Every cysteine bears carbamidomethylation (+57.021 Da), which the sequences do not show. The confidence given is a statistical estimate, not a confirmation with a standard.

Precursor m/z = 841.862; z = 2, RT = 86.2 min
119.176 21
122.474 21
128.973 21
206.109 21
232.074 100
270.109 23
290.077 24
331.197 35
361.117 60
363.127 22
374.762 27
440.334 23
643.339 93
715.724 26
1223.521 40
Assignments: 232.074 is b2, 290.077 is int(CE), 331.197 is y3, 361.117 is b3, 643.339 is y6, 1223.521 is y10
Rank 1: ACEVEYQCPTNPSK
Confidence: good
Other possibilities: nothing close
PTMs: only the fixed ones | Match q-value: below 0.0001 | From protein: VWFA domain-containing protein (TRIADDRAFT_55341, B3RUM1) | Protein positions: 918-931 | Order taken from the database: A1-C2, E5-C8, P9-N11, P12-K14

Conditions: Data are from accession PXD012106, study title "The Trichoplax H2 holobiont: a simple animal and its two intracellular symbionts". The specimen is from Trichoplax sp. H2. Sample details: material: whole animals. Proteins were cut into peptides with trypsin. Instrument: Q Exactive, HCD.